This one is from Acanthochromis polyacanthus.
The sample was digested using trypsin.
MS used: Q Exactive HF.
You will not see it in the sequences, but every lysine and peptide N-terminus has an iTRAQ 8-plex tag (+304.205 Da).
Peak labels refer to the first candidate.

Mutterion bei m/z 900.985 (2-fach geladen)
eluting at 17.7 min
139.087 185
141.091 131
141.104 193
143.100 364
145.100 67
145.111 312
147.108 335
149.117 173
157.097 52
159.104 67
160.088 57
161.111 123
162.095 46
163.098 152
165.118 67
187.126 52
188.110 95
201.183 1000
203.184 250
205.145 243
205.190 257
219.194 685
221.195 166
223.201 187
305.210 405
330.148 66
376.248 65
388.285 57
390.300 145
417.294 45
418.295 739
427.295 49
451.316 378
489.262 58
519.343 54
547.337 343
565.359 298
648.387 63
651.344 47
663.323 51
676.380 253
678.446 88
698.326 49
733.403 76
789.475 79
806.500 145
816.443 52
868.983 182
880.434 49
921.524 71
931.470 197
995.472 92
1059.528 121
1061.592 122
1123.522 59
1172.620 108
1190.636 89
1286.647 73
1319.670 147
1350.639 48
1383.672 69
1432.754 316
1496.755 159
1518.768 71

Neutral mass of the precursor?
Multiplying (m/z − 1.00728) by 2 gives a neutral mass of 1799.955 Da.

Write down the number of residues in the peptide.
Number of residues: 10.

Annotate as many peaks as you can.
451.316 = y1, 565.359 = y2, 678.446 = y3, 806.500 = y4, 921.524 = y5, 1383.672 = y9, 418.295 = b1, 547.337 = b2, 676.380 = b3, 733.403 = b4, 880.434 = b5, 995.472 = b6, 1123.522 = b7, 1350.639 = b9, 789.475 = y4-NH3, 1061.592 = y7-CH4SO, 1319.670 = y9-CH4SO, 816.443 = b5-CH4SO, 931.470 = b6-CH4SO, 1059.528 = b7-CH4SO, 1286.647 = b9-CH4SO, 390.300 = a1, 519.343 = a2, 648.387 = a3, 868.983 = prec-CH4SO²⁺, 305.210 = intact tag

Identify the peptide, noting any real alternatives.
IEEGM(ox)DQINK
Confidence in the match: 99%

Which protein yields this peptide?
Multifunctional fusion protein (A0A3Q1G6R5), residues 60 to 69; number of other genes with the same peptide: 1.

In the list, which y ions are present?
y1, y2, y3, y4, y5 and y9.

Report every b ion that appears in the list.
b1, b2, b3, b4, b5, b6, b7 and b9.

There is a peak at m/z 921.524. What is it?
It is y5 at m/z 921.524: the last 5 residues (DQINK), charge 1+.